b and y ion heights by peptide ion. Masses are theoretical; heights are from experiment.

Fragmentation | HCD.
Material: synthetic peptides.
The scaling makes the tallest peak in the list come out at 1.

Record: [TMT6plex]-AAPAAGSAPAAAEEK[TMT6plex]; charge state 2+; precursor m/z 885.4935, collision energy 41
301.2073 (1.00) b1
372.2444 (0.88) b2
376.2757 (0.35) y1
469.2972 (0.06) b3
472.7661 (0.02) y7++
505.3183 (0.20) y2
540.3343 (0.19) b4
611.3714 (0.10) b5
634.3609 (0.12) y3
668.3929 (0.07) b6
705.3980 (0.12) y4
755.4249 (0.14) b7
776.4351 (0.09) y5
826.4620 (0.10) b8
847.4723 (0.03) y6
944.5250 (0.28) y7
994.5519 (0.02) b10
1015.5621 (0.05) y8
1065.5890 (0.02) b11
1102.5941 (0.02) y9
1136.6261 (0.01) b12
1159.6156 (0.05) y10
1230.6527 (0.03) y11
1301.6898 (0.01) y12
1398.7427 (0.03) y13

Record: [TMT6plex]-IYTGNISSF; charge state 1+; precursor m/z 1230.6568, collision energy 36
166.0863 (0.02) y1
253.1183 (0.02) y2
343.2543 (1.00) b1
506.3176 (0.65) b2
607.3653 (0.29) b3
664.3867 (0.32) b4
778.4297 (0.75) b5
891.5137 (0.13) b6
978.5458 (0.06) b7
1065.5778 (0.02) b8

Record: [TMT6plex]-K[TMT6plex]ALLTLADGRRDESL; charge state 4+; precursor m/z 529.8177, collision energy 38
132.1019 (0.09) y1
219.1339 (0.04) y2
294.2177 (0.08) b1++
329.7362 (0.08) b2++
386.2783 (0.23) b3++
416.7172 (1.00) y7++
442.8203 (0.24) b4++
493.3441 (0.42) b5++
499.9888 (0.01) b10+++
549.8862 (0.13) b6++
585.4047 (0.08) b7++
587.4281 (0.03) b1
616.8151 (0.02) y11++
642.9182 (0.54) b8++
658.4652 (0.01) b2
673.3572 (0.06) y12++
729.8992 (0.02) y13++
765.4177 (0.02) y14++
771.5493 (0.01) b3
832.4272 (0.01) y7
985.6810 (0.01) b5

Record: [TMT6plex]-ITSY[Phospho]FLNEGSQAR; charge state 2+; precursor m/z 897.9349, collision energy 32
175.1190 (0.48) y1
246.1561 (0.12) y2
343.2543 (1.00) b1
374.2146 (0.07) y3
444.3019 (0.32) b2
461.2467 (0.07) y4
518.2681 (0.47) y5
531.3340 (0.11) b3
647.3107 (0.13) y6
761.3536 (0.13) y7
774.3636 (0.08) b4
874.4377 (0.11) y8
921.4321 (0.11) b5
1021.5061 (0.06) y9
1034.5161 (0.09) b6
1148.5591 (0.06) b7
1277.6017 (0.05) b8
1351.5679 (0.04) y11
1452.6155 (0.10) y12
1620.7509 (0.07) b12

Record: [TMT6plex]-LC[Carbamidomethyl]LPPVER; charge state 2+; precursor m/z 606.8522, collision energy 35
175.1190 (0.90) y1
304.1616 (0.05) y2
343.2543 (0.31) b1
403.2299 (0.01) y3
500.2827 (0.07) y4
503.2849 (0.66) b2
597.3355 (0.51) y5
616.3690 (1.00) b3
710.4196 (0.10) y6
713.4218 (0.05) b4
870.4502 (0.25) y7
909.5429 (0.08) b6
1038.5856 (0.10) b7

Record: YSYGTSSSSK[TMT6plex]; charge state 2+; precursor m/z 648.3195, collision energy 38
251.1026 (0.40) b2
376.2757 (0.35) y1
463.3078 (0.56) y2
471.1874 (0.03) b4
550.3398 (0.76) y3
572.2351 (0.03) b5
637.3718 (0.92) y4
724.4039 (1.00) y5
825.4515 (0.38) y6
882.4730 (0.65) y7
1045.5364 (0.12) y8
1132.5684 (0.05) y9

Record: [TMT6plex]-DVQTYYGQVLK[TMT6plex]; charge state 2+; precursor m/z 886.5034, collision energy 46
345.1971 (1.00) b1
376.2757 (0.24) y1
444.2656 (0.28) b2
489.3598 (0.13) y2
572.3242 (0.39) b3
588.4282 (0.04) y3
673.3718 (0.21) b4
716.4868 (0.01) y4
773.5082 (0.02) y5
836.4351 (0.09) b5
936.5716 (0.02) y6
999.4985 (0.04) b6
1056.5199 (0.03) b7
1184.5785 (0.01) b8

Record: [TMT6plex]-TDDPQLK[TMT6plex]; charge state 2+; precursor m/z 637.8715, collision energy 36
331.2179 (0.04) b1
376.2757 (0.17) y1
446.2448 (0.21) b2
489.3598 (0.10) y2
561.2718 (1.00) b3
617.4184 (0.01) y3
714.4711 (0.94) y4
786.3831 (0.07) b5
829.4981 (0.11) y5
899.4672 (0.05) b6
944.5250 (0.04) y6

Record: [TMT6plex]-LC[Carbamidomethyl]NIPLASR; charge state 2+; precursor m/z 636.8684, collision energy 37
175.1190 (1.00) y1
262.1510 (0.06) y2
333.1881 (0.05) y3
343.2543 (0.46) b1
446.2722 (0.02) y4
503.2849 (0.13) b2
543.3250 (0.31) y5
617.3278 (0.57) b3
656.4090 (0.08) y6
730.4119 (0.52) b4
770.4519 (0.09) y7
827.4647 (0.02) b5
930.4825 (0.23) y8
940.5488 (0.09) b6
1011.5859 (0.05) b7
1098.6179 (0.09) b8